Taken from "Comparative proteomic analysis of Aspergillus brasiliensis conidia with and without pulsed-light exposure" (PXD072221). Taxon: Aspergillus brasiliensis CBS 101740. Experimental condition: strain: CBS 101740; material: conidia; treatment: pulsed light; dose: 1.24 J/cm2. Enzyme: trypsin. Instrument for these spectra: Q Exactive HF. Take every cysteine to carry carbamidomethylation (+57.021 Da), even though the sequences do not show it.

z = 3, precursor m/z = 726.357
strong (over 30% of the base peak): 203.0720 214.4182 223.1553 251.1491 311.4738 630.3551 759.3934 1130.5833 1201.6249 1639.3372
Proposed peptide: HIDTAQFYANEKEVGDAIR
Reliability: good
PTMs: none
Formula: C95H145N27O32
Explained intensity: 67%
Cleavages seen: 5 of 18
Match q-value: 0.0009
From protein: D-xylose reductase [NAD(P)H] (ASPBRDRAFT_78137, A0A1L9U8C0)
Species: Aspergillus brasiliensis
Measured neutral mass: 2176.049 Da
Order not fixed by the main ion series: H1-I2, D3-Y8, N10-K12, V14-R19
Peak identities:
- a(2), 223.1553
- b(2), 251.1491
- y(6), 630.3551
- y(7), 759.3934
- y(10), 1130.5833
- y(11), 1201.6249